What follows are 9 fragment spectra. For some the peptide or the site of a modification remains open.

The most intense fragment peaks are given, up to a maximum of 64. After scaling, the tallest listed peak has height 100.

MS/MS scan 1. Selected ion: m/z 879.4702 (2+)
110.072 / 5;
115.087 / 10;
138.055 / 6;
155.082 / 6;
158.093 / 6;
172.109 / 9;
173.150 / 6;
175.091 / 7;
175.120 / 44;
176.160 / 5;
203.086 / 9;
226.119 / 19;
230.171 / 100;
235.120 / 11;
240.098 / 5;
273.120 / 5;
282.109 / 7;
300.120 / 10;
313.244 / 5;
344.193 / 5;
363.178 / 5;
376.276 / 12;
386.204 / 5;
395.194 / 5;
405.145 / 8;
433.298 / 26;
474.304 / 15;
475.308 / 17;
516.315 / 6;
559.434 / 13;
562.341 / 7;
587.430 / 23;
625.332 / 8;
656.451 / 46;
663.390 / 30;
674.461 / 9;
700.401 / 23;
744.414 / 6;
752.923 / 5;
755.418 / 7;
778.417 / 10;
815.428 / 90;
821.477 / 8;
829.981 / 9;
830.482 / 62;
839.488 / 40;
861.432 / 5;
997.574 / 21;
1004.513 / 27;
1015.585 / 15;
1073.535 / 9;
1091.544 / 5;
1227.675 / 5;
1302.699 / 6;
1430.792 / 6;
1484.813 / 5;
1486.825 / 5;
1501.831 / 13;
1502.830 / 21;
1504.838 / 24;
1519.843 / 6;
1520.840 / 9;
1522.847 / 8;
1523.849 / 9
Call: (+229.16)-K(+229.16)S(+79.97)PEN(+0.98)TEGK(+229.16)
Match probability: 99%
Mods: a TMT 6/10/11-plex tag on the N-terminus, a TMT 6/10/11-plex tag on K1, phosphorylation on S2, deamidation on N5 and a TMT 6/10/11-plex tag on K9; Formula: C64[13C]12H128N14[15N]3O27P; Protein match: High mobility group nucleosome-binding domain-containing protein 3 (Hmgn3, Q9DCB1); Organism: Mus musculus; Measured neutral mass: 1756.926 Da; Order not fixed by the main ion series: P3-E4
Fragment annotation: whole tag = 230.171, y1 = 376.276, y2 = 433.298, a1 = 559.434, y3 = 562.341, b1 = 587.430, b2-H3PO4 = 656.451, y4 = 663.390, y5 = 778.417, precursor-H3PO4++ = 830.482, b5-H3PO4 = 997.574, y7 = 1004.513, y8-H3PO4 = 1073.535, b7-H3PO4 = 1227.675

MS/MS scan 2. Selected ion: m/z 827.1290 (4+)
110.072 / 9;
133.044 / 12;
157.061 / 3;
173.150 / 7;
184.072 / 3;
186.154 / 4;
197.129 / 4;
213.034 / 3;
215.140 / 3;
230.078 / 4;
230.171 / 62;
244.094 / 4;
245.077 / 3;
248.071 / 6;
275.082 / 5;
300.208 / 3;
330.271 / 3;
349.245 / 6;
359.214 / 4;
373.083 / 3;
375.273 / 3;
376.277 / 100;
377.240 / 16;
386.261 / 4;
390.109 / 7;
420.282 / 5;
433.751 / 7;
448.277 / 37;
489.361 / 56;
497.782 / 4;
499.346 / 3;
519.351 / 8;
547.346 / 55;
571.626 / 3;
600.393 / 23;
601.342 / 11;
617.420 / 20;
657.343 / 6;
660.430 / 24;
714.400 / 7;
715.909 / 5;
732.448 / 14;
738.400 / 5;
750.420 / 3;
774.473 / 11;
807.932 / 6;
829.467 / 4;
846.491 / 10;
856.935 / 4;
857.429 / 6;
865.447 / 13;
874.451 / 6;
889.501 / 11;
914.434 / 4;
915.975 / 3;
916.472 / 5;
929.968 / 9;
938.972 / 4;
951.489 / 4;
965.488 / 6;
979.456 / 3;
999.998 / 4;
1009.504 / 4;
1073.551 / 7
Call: (+229.16)-FAVLNDS(+79.97)DK(+229.16)SDDEAS(+79.97)SC(+57.02)NDQLK(+229.16)
Match probability: 40%
Next best: (+229.16)-FAVLNDS(+79.97)DK(+229.16)SDDEASS(+79.97)C(+57.02)NDQLK(+229.16) (35%); (+229.16)-FAVLNDS(+79.97)DK(+229.16)S(+79.97)DDEASSC(+57.02)NDQLK(+229.16) (15%)
Too few site-determining ions to place the modification firmly.
Protein match: Interferon-induced helicase C domain-containing protein 1 (Ifih1, Q8R5F7); Organism: Mus musculus; Measured neutral mass: 3304.487 Da
Fragment annotation (best match): imm(C(cam)) = 133.044, int(ND) = 230.078, whole tag = 230.171, int(DQ) = 244.094, int(DE) = 245.077, int(SC(+57.02)) = 248.071, int(C(+57.02)N) = 275.082, a1 = 349.245, y1 = 376.277, b1 = 377.240, int(C(+57.02)ND) = 390.109, a2 = 420.282, b2 = 448.277, y2 = 489.361, a3 = 519.351, b3 = 547.346, y3-NH3 = 600.393, y3 = 617.420, b4 = 660.430, b9-H3PO4++ = 715.909, y4 = 732.448, b5 = 774.473, y5-NH3 = 829.467, y5 = 846.491, b12-H3PO4++ = 874.451, b6 = 889.501, b12-H2O++ = 914.434, b13-H3PO4++ = 938.972, b13-NH3++ = 979.456, b8-H3PO4 = 1073.551

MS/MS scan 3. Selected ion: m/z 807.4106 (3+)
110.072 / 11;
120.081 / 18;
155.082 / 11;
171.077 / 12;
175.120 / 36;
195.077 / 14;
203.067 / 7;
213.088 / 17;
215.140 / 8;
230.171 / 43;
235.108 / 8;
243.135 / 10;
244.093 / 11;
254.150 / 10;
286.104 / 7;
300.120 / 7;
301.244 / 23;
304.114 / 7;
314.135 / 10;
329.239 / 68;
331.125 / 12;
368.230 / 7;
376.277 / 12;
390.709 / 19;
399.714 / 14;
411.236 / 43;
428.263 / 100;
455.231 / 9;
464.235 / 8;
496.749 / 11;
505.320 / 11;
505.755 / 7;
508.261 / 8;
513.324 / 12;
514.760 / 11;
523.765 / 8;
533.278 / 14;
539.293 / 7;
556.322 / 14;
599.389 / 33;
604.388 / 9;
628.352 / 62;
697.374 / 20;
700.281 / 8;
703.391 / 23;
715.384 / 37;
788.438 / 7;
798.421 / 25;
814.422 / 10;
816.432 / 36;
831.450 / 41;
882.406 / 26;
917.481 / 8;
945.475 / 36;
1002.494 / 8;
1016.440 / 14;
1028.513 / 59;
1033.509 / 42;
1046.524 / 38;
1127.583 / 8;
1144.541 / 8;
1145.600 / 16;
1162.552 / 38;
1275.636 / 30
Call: (+229.16)-VPSN(+0.98)STETVIESDQFQPGVR
Match probability: 99%
Mods: a TMT 6/10/11-plex tag on the N-terminus and deamidation on N4; Formula: C101[13C]4H167N26[15N]O38; Protein match: Leukemia inhibitory factor receptor (Lifr, P42703); Organism: Mus musculus; Measured neutral mass: 2419.210 Da; Order not fixed by the main ion series: P2-S3, S12-D13, P17-V19
Fragment annotation: imm(F) = 120.081, int(PG) = 155.082, y1 = 175.120, int(SN(+0.98)) = 203.067, int(IE-CO) = 215.140, whole tag = 230.171, int(IE) = 243.135, int(DQ) = 244.093, int(PGV) = 254.150, int(N(+0.98)ST-H2O) = 286.104, int(PSN(+0.98)) = 300.120, a1 = 301.244, int(N(+0.98)ST) = 304.114, b1 = 329.239, int(SDQ) = 331.125, y4-NH3 = 411.236, y4 = 428.263, b3 = 513.324, y5-NH3 = 539.293, y5 = 556.322, b4 = 628.352, b5-H2O = 697.374, y6 = 703.391, b5 = 715.384, a6 = 788.438, b6-H2O = 798.421, y7-NH3 = 814.422, b6 = 816.432, y7 = 831.450, a7 = 917.481, b7 = 945.475, b8-H2O = 1028.513, y9 = 1033.509, b8 = 1046.524, b9-H2O = 1127.583, y10-H2O = 1144.541, b9 = 1145.600, y10 = 1162.552, y11 = 1275.636

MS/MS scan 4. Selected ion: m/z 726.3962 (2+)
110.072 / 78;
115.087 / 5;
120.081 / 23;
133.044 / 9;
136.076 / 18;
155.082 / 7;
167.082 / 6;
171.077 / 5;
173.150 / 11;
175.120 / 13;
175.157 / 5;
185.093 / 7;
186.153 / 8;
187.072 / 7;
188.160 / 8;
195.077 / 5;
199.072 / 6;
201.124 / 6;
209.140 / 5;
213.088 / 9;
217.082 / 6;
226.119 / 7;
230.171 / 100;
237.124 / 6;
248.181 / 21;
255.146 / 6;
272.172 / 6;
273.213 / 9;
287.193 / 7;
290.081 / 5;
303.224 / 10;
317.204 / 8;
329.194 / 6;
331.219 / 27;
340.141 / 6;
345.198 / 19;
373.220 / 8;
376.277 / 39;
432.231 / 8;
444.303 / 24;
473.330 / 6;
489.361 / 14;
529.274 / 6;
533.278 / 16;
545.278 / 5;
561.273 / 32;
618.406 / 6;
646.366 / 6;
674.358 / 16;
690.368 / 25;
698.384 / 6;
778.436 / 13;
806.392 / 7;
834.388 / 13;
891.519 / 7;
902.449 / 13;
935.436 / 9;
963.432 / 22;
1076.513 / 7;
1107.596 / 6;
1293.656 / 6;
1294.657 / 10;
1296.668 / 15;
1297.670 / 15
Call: (+229.16)-DSQ(+0.98)IC(+57.02)ELK(+229.16)
Match probability: 99%
Mods: a TMT 6/10/11-plex tag on the N-terminus, deamidation on Q3, carbamidomethylation on C5 and a TMT 6/10/11-plex tag on K8; Formula: C56[13C]8H108N12[15N]2O21S; Measured neutral mass: 1450.778 Da; Order not fixed by the main ion series: none
Fragment annotation: imm(C(cam)) = 133.044, whole tag = 230.171, a1 = 317.204, b1 = 345.198, y1 = 376.277, b2 = 432.231, y2 = 489.361, a3 = 533.278, b3 = 561.273, y3 = 618.406, a4 = 646.366, b4 = 674.358, y4 = 778.436, a5 = 806.392, b5 = 834.388, y5 = 891.519, a6 = 935.436, b6 = 963.432, b7 = 1076.513, y7 = 1107.596

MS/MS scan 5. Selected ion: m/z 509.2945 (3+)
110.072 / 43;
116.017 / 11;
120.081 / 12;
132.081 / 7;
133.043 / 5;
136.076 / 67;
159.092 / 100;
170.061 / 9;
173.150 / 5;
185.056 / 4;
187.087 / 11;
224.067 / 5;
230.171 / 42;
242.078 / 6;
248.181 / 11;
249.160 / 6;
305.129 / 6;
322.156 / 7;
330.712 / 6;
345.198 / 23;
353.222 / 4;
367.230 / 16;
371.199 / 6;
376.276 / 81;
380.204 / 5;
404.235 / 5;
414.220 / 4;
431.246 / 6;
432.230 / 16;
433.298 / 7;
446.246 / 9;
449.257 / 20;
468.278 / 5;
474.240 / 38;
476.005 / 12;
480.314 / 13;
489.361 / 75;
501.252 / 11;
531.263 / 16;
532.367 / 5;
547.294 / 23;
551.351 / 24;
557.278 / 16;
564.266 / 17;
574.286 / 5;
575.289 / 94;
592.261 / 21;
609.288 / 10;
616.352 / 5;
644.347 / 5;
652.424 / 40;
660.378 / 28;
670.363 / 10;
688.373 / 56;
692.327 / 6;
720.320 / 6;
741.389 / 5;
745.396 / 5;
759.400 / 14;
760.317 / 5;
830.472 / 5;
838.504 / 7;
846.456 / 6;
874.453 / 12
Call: (+229.16)-N(+0.98)ETIWYLK(+229.16)
Match probability: 99%
Mods: a TMT 6/10/11-plex tag on the N-terminus, deamidation on N1 and a TMT 6/10/11-plex tag on K8; Formula: C67[13C]8H114N12[15N]2O19; Protein match: V-type proton ATPase subunit e 1 (Atp6v0e1, Q9CQD8); Organism: Mus musculus; Measured neutral mass: 1524.862 Da; Order not fixed by the main ion series: none
Fragment annotation: imm(Y) = 136.076, imm(W) = 159.092, whole tag = 230.171, b1 = 345.198, y1 = 376.276, a2 = 446.246, b2 = 474.240, y2 = 489.361, a3 = 547.294, b3-H2O = 557.278, b3 = 575.289, y3 = 652.424, a4 = 660.378, b4-H2O = 670.363, b4 = 688.373, y4 = 838.504, a5 = 846.456, b5 = 874.453

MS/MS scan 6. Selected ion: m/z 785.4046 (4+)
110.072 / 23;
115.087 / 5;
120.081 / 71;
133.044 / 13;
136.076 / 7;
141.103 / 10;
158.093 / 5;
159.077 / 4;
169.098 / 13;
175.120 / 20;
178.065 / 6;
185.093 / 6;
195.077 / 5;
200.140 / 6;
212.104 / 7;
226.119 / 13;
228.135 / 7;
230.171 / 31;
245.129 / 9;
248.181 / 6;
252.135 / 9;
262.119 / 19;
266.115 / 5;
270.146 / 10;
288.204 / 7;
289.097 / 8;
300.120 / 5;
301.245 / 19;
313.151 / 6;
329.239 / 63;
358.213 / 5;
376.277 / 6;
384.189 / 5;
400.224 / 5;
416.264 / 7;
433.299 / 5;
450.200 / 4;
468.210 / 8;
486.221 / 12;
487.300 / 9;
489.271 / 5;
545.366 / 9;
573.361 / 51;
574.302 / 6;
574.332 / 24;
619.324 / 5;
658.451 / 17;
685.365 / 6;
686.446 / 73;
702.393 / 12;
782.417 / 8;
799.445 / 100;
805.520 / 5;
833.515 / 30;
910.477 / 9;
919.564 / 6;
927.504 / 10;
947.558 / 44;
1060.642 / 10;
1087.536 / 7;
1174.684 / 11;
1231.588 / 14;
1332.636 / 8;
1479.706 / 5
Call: (+229.16)-VPFIFNINPATTN(+0.98)FTGSC(+57.02)QPQSAQLR
Match probability: 85%
Next best: (+229.16)-VPFIFNIN(+0.98)PATTNFTGSC(+57.02)QPQSAQLR (10%)
Too few site-determining ions to place the modification firmly.
Mods: a TMT 6/10/11-plex tag on the N-terminus, deamidation on N13 and carbamidomethylation on C18; Formula: C137[13C]4H217N36[15N]O42S; Protein match: Lysosome-associated membrane glycoprotein 2 (Lamp2, P17047); Organism: Mus musculus; Measured neutral mass: 3137.589 Da; Order not fixed by the main ion series: P2-F3, P9-N13, G16-S17
Fragment annotation (best match): imm(F) = 120.081, imm(C(cam)) = 133.044, int(PA-CO) = 141.103, y1-NH3 = 158.093, int(TG) = 159.077, int(PA) = 169.098, y1 = 175.120, int(NI-CO) = 200.140, int(NP) = 212.104, int(QP) = 226.119, int(NI) = 228.135, whole tag = 230.171, int(PF) = 245.129, int(PAT-H2O) = 252.135, int(FN) = 262.119, int(PAT) = 270.146, y2 = 288.204, int(C(+57.02)Q) = 289.097, a1 = 301.245, int(PQS) = 313.151, b1 = 329.239, int(PFI) = 358.213, int(NPAT) = 384.189, y7++ = 400.224, y3 = 416.264, int(PATTN(+0.98)) = 486.221, y4 = 487.300, a3 = 545.366, b3 = 573.361, y5 = 574.332, int(PFIFN) = 619.324, a4 = 658.451, y6-NH3 = 685.365, b4 = 686.446, y6 = 702.393, y7-NH3 = 782.417, y7 = 799.445, a5 = 805.520, b5 = 833.515, y8-NH3 = 910.477, a6 = 919.564, y8 = 927.504, b6 = 947.558, b7 = 1060.642, y9 = 1087.536, b8 = 1174.684, y11 = 1231.588, y12 = 1332.636, y13 = 1479.706

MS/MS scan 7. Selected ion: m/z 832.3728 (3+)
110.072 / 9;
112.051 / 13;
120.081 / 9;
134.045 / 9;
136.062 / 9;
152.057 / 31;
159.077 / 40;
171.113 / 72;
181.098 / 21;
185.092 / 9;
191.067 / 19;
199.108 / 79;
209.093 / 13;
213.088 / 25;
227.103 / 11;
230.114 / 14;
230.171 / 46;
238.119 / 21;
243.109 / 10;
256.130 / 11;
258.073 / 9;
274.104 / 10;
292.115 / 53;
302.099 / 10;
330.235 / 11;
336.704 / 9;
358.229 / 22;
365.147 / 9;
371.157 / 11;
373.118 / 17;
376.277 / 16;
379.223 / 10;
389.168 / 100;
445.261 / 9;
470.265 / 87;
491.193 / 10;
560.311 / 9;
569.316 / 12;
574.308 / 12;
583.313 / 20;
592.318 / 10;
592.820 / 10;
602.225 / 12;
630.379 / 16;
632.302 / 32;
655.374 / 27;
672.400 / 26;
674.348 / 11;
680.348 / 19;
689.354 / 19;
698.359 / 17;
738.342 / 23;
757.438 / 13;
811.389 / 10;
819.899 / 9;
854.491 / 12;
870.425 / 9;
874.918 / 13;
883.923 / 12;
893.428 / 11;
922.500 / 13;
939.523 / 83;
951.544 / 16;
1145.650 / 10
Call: (+229.16)-QSARPST(+79.97)PEPDC(+57.02)TQLEPTGD
Match probability: 65%
Next best: (+229.16)-QSARPS(+79.97)TPEPDC(+57.02)TQLEPTGD (30%)
Too few site-determining ions to place the modification firmly.
Protein match: TBC1 domain family member 1 (Tbc1d1, Q60949); Organism: Mus musculus; Measured neutral mass: 2494.097 Da
Fragment annotation (best match): y1 = 134.045, int(SA) = 159.077, int(PT-CO) = 171.113, int(PT-H2O) = 181.098, int(PS) = 185.092, y2 = 191.067, int(PT) = 199.108, int(PE-H2O) = 209.093, int(PD) = 213.088, int(PE) = 227.103, int(TQ) = 230.114, whole tag = 230.171, int(PTG-H2O) = 238.119, int(PTG) = 256.130, y3-H2O = 274.104, y3 = 292.115, a1 = 330.235, b4++ = 336.704, b1 = 358.229, y4-H2O = 371.157, int(PDC(+57.02)) = 373.118, y4 = 389.168, b2 = 445.261, b7-H3PO4++ = 470.265, b9-H3PO4++ = 583.313, int(PDC(+57.02)TQ) = 602.225, b9++ = 632.302, b4-NH3 = 655.374, b4 = 672.400, b11-H3PO4++ = 689.354, b11++ = 738.342, b13-H3PO4++ = 819.899, b14-H3PO4++ = 883.923, b7-H3PO4 = 939.523

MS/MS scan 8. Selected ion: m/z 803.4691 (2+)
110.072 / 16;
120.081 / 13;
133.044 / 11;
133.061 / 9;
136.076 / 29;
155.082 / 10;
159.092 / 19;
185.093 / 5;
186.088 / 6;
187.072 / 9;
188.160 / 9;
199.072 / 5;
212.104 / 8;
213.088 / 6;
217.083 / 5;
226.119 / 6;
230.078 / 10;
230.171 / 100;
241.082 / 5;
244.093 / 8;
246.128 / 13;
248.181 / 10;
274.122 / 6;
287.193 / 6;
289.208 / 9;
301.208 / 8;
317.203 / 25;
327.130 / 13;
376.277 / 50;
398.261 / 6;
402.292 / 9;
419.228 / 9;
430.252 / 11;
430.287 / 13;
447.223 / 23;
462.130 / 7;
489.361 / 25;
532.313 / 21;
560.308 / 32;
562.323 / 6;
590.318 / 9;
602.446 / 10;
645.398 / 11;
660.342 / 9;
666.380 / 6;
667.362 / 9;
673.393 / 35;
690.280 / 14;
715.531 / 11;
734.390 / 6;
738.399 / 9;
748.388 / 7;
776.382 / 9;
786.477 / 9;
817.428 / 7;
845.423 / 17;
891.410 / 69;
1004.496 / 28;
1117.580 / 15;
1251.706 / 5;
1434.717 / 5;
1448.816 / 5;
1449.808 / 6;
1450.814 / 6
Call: (+229.16)-MNN(+0.98)SVDILIK(+229.16)
Match probability: 50%
Next best: (+229.16)-MN(+0.98)NSVDILIK(+229.16) (50%)
Too few site-determining ions to place the modification firmly.
Measured neutral mass: 1604.924 Da
Fragment annotation (best match): whole tag = 230.171, y1 = 376.277, y2 = 489.361, y3 = 602.446, y4 = 715.531, a5 = 748.388, b5 = 776.382, b6 = 891.410, b7 = 1004.496, b8 = 1117.580

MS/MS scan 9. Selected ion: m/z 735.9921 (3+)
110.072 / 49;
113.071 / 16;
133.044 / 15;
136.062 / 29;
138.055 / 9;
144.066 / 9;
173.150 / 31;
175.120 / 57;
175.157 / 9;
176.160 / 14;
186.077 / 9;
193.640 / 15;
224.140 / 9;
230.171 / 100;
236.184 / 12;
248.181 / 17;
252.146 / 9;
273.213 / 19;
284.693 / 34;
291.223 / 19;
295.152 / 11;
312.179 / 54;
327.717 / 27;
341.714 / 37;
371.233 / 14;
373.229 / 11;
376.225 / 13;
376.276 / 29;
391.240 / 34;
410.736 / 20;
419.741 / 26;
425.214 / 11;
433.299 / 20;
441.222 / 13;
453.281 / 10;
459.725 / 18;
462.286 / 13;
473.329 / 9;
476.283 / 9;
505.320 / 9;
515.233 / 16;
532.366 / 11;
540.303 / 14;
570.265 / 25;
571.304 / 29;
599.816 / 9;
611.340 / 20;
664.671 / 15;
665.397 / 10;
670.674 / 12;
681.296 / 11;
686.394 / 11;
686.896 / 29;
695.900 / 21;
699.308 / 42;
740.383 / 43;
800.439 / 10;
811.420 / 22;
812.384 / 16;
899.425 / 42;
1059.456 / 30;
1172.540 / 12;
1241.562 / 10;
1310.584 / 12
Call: (+229.16)-RLS(+79.97)NS(+79.97)SLC(+57.02)SIEEEHR
Match probability: 55%
Next best: (+229.16)-RLS(+79.97)NSS(+79.97)LC(+57.02)SIEEEHR (40%)
Too few site-determining ions to place the modification firmly.
Protein match: Ral GTPase-activating protein subunit alpha-2 (Ralgapa2, A3KGS3); Organism: Mus musculus; Measured neutral mass: 2204.954 Da
Fragment annotation (best match): imm(H) = 110.072, imm(C(cam)) = 133.044, y1 = 175.120, b1++ = 193.640, whole tag = 230.171, b3-H3PO4++ = 284.693, y2-NH3 = 295.152, y2 = 312.179, b4-H3PO4++ = 341.714, b5-H3PO4++ = 425.214, y3 = 441.222, y4 = 570.265, y5-H2O = 681.296, y5 = 699.308, y6 = 812.384, y7 = 899.425, y8 = 1059.456, y9 = 1172.540, y10-H2O = 1241.562

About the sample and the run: This sample is of Mus musculus origin.